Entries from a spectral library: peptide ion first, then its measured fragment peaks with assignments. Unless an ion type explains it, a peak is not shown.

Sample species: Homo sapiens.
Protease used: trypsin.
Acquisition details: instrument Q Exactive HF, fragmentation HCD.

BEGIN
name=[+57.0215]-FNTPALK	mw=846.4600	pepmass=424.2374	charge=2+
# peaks
177.103 (rel. 10000) [a1]
120.081 (rel. 9233) [imm. F]
147.114 (rel. 3743) [y1]
129.103 (rel. 3457) [y1-H2O]
428.289 (rel. 2333) [y4]
643.376 (rel. 1758) [y6]
130.087 (rel. 1599) [y1-NH3]
626.349 (rel. 1344) [y6-NH3]
260.196 (rel. 1293) [y2]
529.337 (rel. 1136) [y5]
282.181 (rel. 930) [int(PAL)]
322.192 (rel. 917) [y6 2+]
331.234 (rel. 576) [y3]
242.188 (rel. 459) [y2-H2O]
270.146 (rel. 435) [int(TPA)]
625.366 (rel. 420) [y6-H2O]
319.143 (rel. 387) [b2]
252.135 (rel. 351) [int(TPA-H2O)]
END
Probability correct: 90%

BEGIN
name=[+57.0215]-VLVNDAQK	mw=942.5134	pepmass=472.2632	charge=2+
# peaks
129.103 (rel. 10000) [a1]
242.186 (rel. 3269) [a2]
674.348 (rel. 3184) [y6]
147.114 (rel. 2905) [y1]
130.087 (rel. 1866) [y1-NH3]
787.430 (rel. 1825) [y7]
258.145 (rel. 1676) [y2-NH3]
575.278 (rel. 1296) [y5]
275.172 (rel. 1033) [y2]
270.181 (rel. 670) [b2]
257.162 (rel. 611) [y2-H2O]
346.211 (rel. 538) [y3]
461.235 (rel. 460) [y4]
301.117 (rel. 453) [int(NDA)]
329.147 (rel. 445) [int(VND)]
444.214 (rel. 350) [y4-NH3]
400.185 (rel. 342) [int(VNDA)]
657.321 (rel. 331) [y6-NH3]
463.753 (rel. 315) [prec-NH3 2+]
770.406 (rel. 292) [y7-NH3]
558.248 (rel. 274) [y5-NH3]
598.320 (rel. 267) [b5]
END
Probability correct: 85%

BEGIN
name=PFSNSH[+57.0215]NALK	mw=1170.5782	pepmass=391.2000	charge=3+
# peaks
129.103 (rel. 10000) [y1-H2O]
147.114 (rel. 9155) [y1]
217.134 (rel. 9082) [a2]
120.081 (rel. 9043) [imm. F]
130.087 (rel. 5771) [y1-NH3]
464.237 (rel. 4807) [y8 2+]
421.185 (rel. 4646) [b7 2+]
245.129 (rel. 3003) [b2]
110.072 (rel. 3000) [imm. H]
537.770 (rel. 2664) [y9 2+]
364.158 (rel. 2529) [b6 2+]
927.466 (rel. 1907) [y8]
840.433 (rel. 1738) [y7]
726.383 (rel. 1678) [y6]
639.358 (rel. 1620) [y5]
456.703 (rel. 1575) [b8 2+]
420.719 (rel. 1454) [y7 2+]
260.199 (rel. 1312) [y2]
445.274 (rel. 927) [y4]
363.699 (rel. 907) [y6 2+]
528.762 (rel. 900) [y9-H2O 2+]
493.254 (rel. 726) [int(H[+57.0215]NAL)]
END
Probability correct: 90%

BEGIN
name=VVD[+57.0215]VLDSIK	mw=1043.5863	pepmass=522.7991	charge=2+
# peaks
171.150 (rel. 10000) [a2]
846.457 (rel. 8032) [y7]
129.103 (rel. 3376) [y1-H2O]
674.411 (rel. 2275) [y6]
575.339 (rel. 2267) [y5]
147.114 (rel. 2236) [y1]
199.144 (rel. 2078) [b2]
945.524 (rel. 1919) [y8]
347.230 (rel. 1802) [y3]
371.192 (rel. 1678) [b3]
462.258 (rel. 1593) [y4]
130.087 (rel. 1279) [y1-NH3]
260.200 (rel. 845) [y2]
316.152 (rel. 600) [int(LDS)]
828.455 (rel. 352) [y7-H2O]
298.142 (rel. 326) [int(LDS-H2O)]
473.268 (rel. 317) [y8 2+]
END
Probability correct: 90%